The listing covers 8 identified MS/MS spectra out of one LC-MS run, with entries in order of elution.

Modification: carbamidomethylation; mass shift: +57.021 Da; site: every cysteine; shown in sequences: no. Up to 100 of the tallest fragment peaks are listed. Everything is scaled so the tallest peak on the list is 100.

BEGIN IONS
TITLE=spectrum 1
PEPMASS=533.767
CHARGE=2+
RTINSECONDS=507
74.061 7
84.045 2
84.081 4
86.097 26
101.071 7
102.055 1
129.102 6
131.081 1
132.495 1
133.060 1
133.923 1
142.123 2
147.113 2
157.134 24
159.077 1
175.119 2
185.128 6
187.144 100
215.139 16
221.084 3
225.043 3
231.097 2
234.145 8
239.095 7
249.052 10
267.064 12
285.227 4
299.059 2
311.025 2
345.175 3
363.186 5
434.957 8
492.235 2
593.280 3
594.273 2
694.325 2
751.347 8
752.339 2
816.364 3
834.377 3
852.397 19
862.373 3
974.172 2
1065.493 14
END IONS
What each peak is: a_1+ (74.061) | imm. E-H2O (84.045) | imm. K-NH3 (84.081) | imm. L/I (86.097) | imm. E (102.055) | y_1-H2O+ (129.102) | internal-TG-CO (131.081) | y_1+ (147.113) | internal-TG (159.077) | a_2+ (187.144) | b_2+ (215.139) | internal-TE (231.097) | y_2+ (234.145) | y_3-H2O+ (345.175) | y_3+ (363.186) | y_5+ (593.280) | y_6+ (694.325) | y_7+ (751.347) | y_8-H2O+ (834.377) | y_8+ (852.397)
Possible peptides:
1) TLTGTTEESK (confidence 0.99)

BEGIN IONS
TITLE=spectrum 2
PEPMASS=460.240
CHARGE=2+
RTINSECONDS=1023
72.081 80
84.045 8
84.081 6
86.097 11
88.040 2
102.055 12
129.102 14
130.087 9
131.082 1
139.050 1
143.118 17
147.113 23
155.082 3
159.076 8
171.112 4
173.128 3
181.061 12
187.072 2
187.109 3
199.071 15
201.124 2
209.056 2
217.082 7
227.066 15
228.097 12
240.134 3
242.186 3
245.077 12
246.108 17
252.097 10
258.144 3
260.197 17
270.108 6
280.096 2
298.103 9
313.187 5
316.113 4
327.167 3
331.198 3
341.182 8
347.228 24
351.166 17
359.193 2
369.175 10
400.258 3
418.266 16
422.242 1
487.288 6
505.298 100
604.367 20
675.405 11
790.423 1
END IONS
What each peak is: imm. V (72.081) | imm. E-H2O (84.045) | imm. K-NH3 (84.081) | imm. L/I (86.097) | imm. D (88.040) | a_1+ (102.055) | y_1-H2O+ (129.102) | y_1-NH3+ (130.087) | internal-SA-CO (131.082) | internal-AV-CO (143.118) | y_1+ (147.113) | internal-SA (159.076) | internal-AV (171.112) | internal-DA (187.072) | internal-VS (187.109) | y_4-NH3++ (201.124) | a_2+ (217.082) | b_2-H2O+ (227.066) | internal-SAS-H2O (228.097) | internal-AVS-H2O (240.134) | y_2-H2O+ (242.186) | b_2+ (245.077) | internal-SAS (246.108) | internal-AVS (258.144) | y_2+ (260.197) | b_3-H2O+ (298.103) | b_3+ (316.113) | y_3+ (347.228) | internal-SASL (359.193) | y_4-H2O+ (400.258) | y_4+ (418.266) | y_5-H2O+ (487.288) | y_5+ (505.298) | y_6+ (604.367) | y_7+ (675.405) | y_8+ (790.423)
Possible peptides:
1) EDAVSASLK (confidence 0.99)

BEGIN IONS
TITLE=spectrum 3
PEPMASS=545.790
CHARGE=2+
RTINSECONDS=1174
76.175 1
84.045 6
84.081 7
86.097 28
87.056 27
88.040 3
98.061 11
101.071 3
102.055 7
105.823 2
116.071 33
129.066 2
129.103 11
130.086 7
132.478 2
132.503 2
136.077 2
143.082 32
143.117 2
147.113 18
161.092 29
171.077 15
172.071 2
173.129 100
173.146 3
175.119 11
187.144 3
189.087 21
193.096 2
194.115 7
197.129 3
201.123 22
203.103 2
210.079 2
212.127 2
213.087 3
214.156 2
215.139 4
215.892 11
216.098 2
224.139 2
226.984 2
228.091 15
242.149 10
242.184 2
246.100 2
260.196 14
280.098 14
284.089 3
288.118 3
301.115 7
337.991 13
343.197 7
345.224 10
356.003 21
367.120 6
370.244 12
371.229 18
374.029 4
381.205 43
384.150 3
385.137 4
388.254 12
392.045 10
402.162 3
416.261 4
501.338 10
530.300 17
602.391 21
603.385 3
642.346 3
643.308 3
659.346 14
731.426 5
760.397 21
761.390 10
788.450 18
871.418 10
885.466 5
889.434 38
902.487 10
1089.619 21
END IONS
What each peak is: imm. E-H2O (84.045) | imm. K-NH3 (84.081) | imm. L/I (86.097) | imm. N (87.056) | imm. Q (101.071) | imm. E (102.055) | y_1-H2O+ (129.103) | y_1-NH3+ (130.086) | y_1+ (147.113) | a_2+ (161.092) | b_2-H2O+ (171.077) | b_2+ (189.087) | y_2-H2O+ (242.184) | y_2+ (260.196) | internal-GET (288.118) | internal-NGE (301.115) | internal-TIQ (343.197) | y_3-H2O+ (370.244) | y_3-NH3+ (371.229) | y_3+ (388.254) | internal-TNGE (402.162) | y_4+ (501.338) | y_5+ (602.391) | y_6+ (731.426) | y_7+ (788.450) | y_8-NH3+ (885.466) | y_8+ (902.487)
Possible peptides:
1) STNGETIQLK (confidence 0.99)

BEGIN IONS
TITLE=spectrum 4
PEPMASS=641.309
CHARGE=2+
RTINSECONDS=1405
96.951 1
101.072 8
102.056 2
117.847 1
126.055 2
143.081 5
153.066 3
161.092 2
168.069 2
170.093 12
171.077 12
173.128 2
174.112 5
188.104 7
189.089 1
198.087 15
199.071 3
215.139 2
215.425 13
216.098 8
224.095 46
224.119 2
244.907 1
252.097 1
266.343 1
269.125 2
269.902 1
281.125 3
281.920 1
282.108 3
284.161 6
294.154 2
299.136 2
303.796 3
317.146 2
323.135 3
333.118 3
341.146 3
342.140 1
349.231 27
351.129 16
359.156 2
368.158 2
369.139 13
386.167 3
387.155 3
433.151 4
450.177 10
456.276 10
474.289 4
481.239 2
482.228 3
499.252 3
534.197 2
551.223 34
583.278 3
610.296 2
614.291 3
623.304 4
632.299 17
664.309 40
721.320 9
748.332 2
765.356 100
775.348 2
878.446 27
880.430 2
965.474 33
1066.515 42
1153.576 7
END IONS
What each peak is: a_1+ (101.072) | a_2+ (188.104) | b_2-H2O+ (198.087) | b_2-NH3+ (199.071) | internal-LT (215.139) | b_2+ (216.098) | b_3-H2O+ (299.136) | b_3+ (317.146) | b_4-H2O+ (386.167) | b_4-NH3+ (387.155) | y_3-NH3+ (433.151) | y_3+ (450.177) | b_5-H2O+ (499.252) | y_4-NH3+ (534.197) | y_4+ (551.223) | prec-H2O++ (632.299) | y_5+ (664.309) | y_6-NH3+ (748.332) | y_6+ (765.356) | y_7+ (878.446) | y_8+ (965.474) | y_9+ (1066.515)
Possible peptides:
1) QSTSLTLTCDR (confidence 0.99)

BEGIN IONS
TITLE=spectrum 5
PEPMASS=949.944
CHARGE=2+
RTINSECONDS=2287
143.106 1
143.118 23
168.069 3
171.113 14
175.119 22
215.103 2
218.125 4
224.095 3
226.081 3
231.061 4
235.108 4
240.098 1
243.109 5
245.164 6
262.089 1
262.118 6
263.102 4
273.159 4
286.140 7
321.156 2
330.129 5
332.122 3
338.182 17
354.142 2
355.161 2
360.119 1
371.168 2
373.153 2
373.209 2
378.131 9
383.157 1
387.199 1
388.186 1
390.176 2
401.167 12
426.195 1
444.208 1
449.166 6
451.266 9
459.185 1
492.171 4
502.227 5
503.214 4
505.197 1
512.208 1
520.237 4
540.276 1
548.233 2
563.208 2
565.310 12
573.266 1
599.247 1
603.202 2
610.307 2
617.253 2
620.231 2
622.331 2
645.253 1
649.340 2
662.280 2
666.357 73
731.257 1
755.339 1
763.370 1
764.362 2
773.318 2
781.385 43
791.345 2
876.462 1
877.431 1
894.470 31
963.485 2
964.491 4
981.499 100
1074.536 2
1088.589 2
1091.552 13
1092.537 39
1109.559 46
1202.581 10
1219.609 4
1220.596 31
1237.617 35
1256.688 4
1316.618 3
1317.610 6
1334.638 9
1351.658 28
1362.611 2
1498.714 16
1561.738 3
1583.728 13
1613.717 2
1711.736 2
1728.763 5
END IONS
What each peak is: a_2+ (143.118) | b_2+ (171.113) | y_1+ (175.119) | internal-VD (215.103) | internal-DD (231.061) | internal-DF-CO (235.108) | internal-NQ (243.109) | internal-FN (262.118) | internal-DF (263.102) | b_3+ (286.140) | y_2-NH3+ (321.156) | internal-VDD (330.129) | y_2+ (338.182) | internal-NQQ (371.168) | internal-DDF (378.131) | b_4-H2O+ (383.157) | internal-FNQ (390.176) | b_4+ (401.167) | internal-QSLD (444.208) | y_3+ (451.266) | internal-DDFN (492.171) | a_5+ (520.237) | b_5+ (548.233) | y_4+ (565.310) | y_10-H2O++ (610.307) | b_6-NH3+ (645.253) | b_6+ (662.280) | y_5+ (666.357) | y_6-H2O+ (763.370) | y_6-NH3+ (764.362) | y_6+ (781.385) | y_7-H2O+ (876.462) | y_7+ (894.470) | y_8-H2O+ (963.485) | y_8+ (981.499) | y_9-H2O+ (1091.552) | y_9-NH3+ (1092.537) | y_9+ (1109.559) | y_10-H2O+ (1219.609) | y_10-NH3+ (1220.596) | y_10+ (1237.617) | y_11-NH3+ (1334.638) | y_11+ (1351.658)
Possible peptides:
1) AVDDFNQQSLDTNLYR (confidence 0.99)

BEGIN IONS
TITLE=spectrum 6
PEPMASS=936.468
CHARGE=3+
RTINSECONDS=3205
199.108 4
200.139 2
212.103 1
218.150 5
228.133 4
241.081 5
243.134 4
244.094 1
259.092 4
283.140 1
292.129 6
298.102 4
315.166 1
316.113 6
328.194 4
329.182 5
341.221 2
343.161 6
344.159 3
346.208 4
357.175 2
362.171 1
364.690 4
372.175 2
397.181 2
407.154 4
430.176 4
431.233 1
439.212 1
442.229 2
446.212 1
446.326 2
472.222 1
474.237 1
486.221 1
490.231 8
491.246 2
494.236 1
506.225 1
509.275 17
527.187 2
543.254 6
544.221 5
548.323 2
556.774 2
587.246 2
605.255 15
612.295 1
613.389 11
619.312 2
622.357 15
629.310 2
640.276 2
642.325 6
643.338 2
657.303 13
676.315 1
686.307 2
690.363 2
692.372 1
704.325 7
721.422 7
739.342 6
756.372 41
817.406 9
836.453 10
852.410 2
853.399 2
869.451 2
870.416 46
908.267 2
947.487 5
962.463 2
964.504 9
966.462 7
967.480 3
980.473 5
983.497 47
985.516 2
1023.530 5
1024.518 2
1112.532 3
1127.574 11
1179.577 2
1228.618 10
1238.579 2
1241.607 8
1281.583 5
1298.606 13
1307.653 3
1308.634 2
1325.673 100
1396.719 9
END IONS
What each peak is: internal-PT (199.108) | y_2-H2O+ (200.139) | b_2+ (212.103) | y_2+ (218.150) | internal-NL (228.133) | internal-EE-H2O (241.081) | internal-LE (243.134) | internal-QD (244.094) | internal-EE (259.092) | internal-PNA (283.140) | internal-YQ (292.129) | internal-EEG-H2O (298.102) | internal-EEG (316.113) | y_3-NH3+ (329.182) | internal-QDV (343.161) | internal-PTY-H2O (344.159) | y_3+ (346.208) | internal-NLE (357.175) | internal-PTY (362.171) | internal-LEE (372.175) | b_4+ (397.181) | internal-YQD (407.154) | internal-PNAM[+15.9949] (430.176) | internal-AM[+15.9949]LV (431.233) | internal-M[+15.9949]LVN (474.237) | internal-NLEE (486.221) | internal-PTYQ (490.231) | internal-YQDV (506.225) | y_4+ (509.275) | b_5-NH3+ (527.187) | b_5+ (544.221) | internal-PTYQD (605.255) | y_5+ (622.357) | a_6+ (629.310) | b_6-NH3+ (640.276) | internal-PNAM[+15.9949]LV (642.325) | b_6+ (657.303) | b_7-CH4SO+ (692.372) | internal-PTYQDV (704.325) | y_6+ (721.422) | b_7-NH3+ (739.342) | b_7+ (756.372) | y_7+ (836.453) | b_8-H2O+ (852.410) | b_8-NH3+ (853.399) | b_8+ (870.416) | y_8-NH3+ (947.487) | y_8+ (964.504) | b_9-NH3+ (966.462) | b_9+ (983.497) | b_10+ (1112.532) | y_9+ (1127.574) | y_10+ (1228.618) | b_12-NH3+ (1281.583) | b_12+ (1298.606) | y_11-H2O+ (1307.653) | y_11-NH3+ (1308.634) | y_11+ (1325.673) | y_12+ (1396.719)
Possible peptides:
1) NPNAM[+15.9949]LVNLEEGLAPTYQDVLYQAK (confidence 0.98)

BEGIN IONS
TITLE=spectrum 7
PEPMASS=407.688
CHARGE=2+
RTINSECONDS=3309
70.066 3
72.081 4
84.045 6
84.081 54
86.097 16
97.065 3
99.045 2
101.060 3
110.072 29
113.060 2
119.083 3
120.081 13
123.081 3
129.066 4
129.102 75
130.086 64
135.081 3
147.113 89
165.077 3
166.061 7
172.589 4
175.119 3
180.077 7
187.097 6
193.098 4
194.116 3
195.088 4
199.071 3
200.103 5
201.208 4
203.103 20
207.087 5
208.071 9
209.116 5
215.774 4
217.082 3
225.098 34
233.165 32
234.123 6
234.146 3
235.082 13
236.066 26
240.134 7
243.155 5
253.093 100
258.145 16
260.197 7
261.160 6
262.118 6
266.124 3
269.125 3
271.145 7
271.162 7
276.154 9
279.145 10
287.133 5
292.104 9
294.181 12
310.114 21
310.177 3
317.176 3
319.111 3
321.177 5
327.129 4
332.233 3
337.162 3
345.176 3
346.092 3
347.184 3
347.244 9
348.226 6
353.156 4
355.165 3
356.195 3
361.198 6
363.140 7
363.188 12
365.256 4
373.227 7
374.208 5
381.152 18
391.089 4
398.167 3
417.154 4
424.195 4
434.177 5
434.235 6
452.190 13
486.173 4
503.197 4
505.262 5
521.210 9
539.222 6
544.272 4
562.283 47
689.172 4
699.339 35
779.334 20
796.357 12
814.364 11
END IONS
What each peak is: imm. E-H2O (84.045) | imm. K-NH3 (84.081) | imm. H (110.072) | internal-GA (129.066) | y_1-H2O+ (129.102) | y_1-NH3+ (130.086) | y_1+ (147.113) | internal-HG (195.088) | internal-SE-H2O (199.071) | internal-GAA (200.103) | internal-SE (217.082) | a_2+ (225.098) | b_2-H2O+ (235.082) | b_2+ (253.093) | y_2-H2O+ (258.145) | internal-HGA (266.124) | y_2+ (276.154) | internal-GAAS (287.133) | b_3-H2O+ (292.104) | b_3+ (310.114) | internal-HGAA (337.162) | y_3-H2O+ (345.176) | a_4+ (353.156) | b_4-H2O+ (363.140) | y_3+ (363.188) | b_4+ (381.152) | a_5+ (424.195) | b_5-H2O+ (434.177) | b_5+ (452.190) | y_5+ (505.262) | b_6-H2O+ (521.210) | b_6+ (539.222) | y_6-H2O+ (544.272) | y_6+ (562.283) | y_7+ (699.339) | prec+ (814.364)
Possible peptides:
1) DHGAASEK (confidence 0.99)

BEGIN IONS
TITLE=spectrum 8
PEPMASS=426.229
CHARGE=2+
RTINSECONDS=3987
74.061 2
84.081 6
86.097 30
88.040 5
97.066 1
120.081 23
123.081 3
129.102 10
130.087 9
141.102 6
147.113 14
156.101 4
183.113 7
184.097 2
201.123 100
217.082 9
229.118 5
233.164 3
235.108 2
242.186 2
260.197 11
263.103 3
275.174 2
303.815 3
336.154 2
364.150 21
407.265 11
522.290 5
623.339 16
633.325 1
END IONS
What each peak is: imm. T (74.061) | imm. K-NH3 (84.081) | imm. L/I (86.097) | a_1+ (88.040) | imm. F (120.081) | y_1-H2O+ (129.102) | y_1-NH3+ (130.087) | y_1+ (147.113) | a_2+ (201.123) | internal-TD (217.082) | b_2+ (229.118) | internal-DF-CO (235.108) | y_2-H2O+ (242.186) | y_2+ (260.197) | internal-DF (263.103) | internal-TDF (364.150) | y_3+ (407.265) | y_4+ (522.290) | y_5+ (623.339)
Possible peptides:
1) DLTDFLK (confidence 0.85)
2) anything else (confidence 0.15)

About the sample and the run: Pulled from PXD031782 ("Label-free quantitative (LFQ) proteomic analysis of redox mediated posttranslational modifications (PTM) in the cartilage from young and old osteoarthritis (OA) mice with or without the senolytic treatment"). The biological source of the sample is Mus musculus. Recorded for this sample: strain: C57BL/6; material: knee joint cartilage; health: osteoarthritis (anterior cruciate ligament transection). Digestion of the proteins employed trypsin. The data come from Q Exactive HF.